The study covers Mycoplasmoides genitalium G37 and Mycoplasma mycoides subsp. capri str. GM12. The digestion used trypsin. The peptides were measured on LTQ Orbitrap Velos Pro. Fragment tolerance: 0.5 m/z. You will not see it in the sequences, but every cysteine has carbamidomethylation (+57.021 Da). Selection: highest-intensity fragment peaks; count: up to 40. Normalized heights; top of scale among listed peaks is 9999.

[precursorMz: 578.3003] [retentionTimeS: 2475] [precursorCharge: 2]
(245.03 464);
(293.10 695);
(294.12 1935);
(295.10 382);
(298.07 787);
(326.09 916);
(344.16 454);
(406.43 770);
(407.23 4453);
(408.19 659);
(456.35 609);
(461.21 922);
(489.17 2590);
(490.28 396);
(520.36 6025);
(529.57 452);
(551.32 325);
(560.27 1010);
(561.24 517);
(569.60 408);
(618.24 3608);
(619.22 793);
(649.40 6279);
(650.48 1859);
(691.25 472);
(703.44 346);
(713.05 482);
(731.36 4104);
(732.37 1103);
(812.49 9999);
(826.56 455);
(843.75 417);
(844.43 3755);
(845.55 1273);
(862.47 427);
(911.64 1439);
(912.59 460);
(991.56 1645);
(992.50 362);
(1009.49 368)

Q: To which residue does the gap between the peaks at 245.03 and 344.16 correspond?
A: Here the gap is 99.13, a match for valine (V) with its residue mass of 99.07.

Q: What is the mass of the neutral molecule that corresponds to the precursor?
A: By the relation M = (m/z − 1.00728) × 2, M is 1154.586 Da.

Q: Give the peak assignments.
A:
y(2)	294.12
y(3)	407.23
y(4)	520.36
y(5)	649.40
y(6)	812.49
y(7)	911.64
y(7)(2+)	456.35
b(2)	245.03
b(3)	344.16
b(7)	862.47
b(3)-18	326.09
b(4)-18	489.17
b(5)-18	618.24
b(6)-18	731.36
b(7)-18	844.43
b(8)-18	991.56
y(3) M+1	408.19
b(4)-18 M+1	490.28
b(5)-18 M+1	619.22
y(5) M+1	650.48
b(6)-18 M+1	732.37
b(7)-18 M+1	845.55
y(7) M+1	912.59

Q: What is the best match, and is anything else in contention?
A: EDVYEIIFK
Reliability: 99%

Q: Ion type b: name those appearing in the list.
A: b2, b3 and b7.

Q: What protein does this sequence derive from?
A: Lon protease (lon, Q6MTF4, Mycoplasma mycoides), residues 784 to 792.

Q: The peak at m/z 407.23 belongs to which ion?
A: m/z 407.23 corresponds to y(3), i.e. the last 3 residues (IFK), charge 1+.

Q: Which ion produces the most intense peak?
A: You are looking at y(6) at m/z 812.49, which corresponds to the last 6 residues (YEIIFK), charge 1+.